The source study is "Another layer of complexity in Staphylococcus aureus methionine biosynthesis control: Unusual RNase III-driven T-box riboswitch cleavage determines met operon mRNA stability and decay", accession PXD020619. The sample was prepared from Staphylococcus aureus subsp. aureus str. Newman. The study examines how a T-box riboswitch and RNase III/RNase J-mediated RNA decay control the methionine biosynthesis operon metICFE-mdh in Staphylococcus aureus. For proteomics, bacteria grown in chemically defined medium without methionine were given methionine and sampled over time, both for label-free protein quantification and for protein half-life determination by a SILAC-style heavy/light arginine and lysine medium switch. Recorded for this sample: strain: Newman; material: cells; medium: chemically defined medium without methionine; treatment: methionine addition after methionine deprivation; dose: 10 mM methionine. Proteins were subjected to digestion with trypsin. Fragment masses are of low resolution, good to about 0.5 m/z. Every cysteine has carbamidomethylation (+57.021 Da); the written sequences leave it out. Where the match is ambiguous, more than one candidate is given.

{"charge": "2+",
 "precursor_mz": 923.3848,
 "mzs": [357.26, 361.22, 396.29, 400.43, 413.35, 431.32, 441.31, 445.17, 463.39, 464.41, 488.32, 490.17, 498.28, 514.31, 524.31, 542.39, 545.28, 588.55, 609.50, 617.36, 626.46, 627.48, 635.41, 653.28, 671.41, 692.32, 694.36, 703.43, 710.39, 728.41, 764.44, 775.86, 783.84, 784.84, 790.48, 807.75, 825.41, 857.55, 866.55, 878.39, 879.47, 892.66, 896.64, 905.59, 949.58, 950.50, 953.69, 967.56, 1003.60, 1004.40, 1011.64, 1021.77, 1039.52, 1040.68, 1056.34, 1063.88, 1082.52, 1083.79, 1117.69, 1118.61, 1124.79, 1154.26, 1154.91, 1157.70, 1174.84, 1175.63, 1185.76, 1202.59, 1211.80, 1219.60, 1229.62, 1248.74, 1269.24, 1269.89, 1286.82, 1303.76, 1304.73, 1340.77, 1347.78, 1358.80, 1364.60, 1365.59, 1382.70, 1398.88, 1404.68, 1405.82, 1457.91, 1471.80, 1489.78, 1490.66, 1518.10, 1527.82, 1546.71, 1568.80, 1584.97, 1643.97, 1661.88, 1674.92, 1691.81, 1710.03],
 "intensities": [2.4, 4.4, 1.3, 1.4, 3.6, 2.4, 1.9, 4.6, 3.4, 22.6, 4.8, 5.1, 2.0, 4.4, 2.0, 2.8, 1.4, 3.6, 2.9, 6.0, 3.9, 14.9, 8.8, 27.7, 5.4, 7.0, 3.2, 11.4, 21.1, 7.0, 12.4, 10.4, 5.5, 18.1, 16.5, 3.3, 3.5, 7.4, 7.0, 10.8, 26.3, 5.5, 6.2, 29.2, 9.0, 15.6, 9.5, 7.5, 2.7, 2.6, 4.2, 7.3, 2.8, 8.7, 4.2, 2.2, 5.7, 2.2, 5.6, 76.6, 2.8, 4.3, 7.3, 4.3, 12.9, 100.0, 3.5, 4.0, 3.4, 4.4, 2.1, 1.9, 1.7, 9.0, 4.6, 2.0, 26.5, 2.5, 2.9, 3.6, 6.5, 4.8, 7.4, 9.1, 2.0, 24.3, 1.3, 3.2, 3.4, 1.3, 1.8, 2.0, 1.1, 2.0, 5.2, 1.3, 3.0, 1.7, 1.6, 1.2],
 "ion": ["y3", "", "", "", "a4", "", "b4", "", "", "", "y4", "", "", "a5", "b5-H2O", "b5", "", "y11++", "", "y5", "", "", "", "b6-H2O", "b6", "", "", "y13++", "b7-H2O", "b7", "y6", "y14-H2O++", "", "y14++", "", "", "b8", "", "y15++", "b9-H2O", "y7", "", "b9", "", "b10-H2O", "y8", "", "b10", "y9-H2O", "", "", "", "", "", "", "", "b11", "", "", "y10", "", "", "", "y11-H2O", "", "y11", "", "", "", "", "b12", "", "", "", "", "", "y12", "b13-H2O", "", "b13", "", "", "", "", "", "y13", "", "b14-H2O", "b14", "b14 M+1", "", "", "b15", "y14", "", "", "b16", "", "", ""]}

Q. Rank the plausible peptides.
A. GGYYTEGPAADFEMGDR[Label:13C(6)15N(4)], probability 0.99

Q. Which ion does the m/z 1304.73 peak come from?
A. The identity of the m/z 1304.73 peak is y12: the last 12 residues (EGPAADFEMGDR), charge 1+.

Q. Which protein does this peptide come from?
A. FMN-dependent NADH:quinone oxidoreductase (azoR, Q932K5), residues 145 to 161.

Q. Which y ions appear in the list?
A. y3, y4, y5, y6, y7, y8, y10, y11, y12, y13, y14 and y15.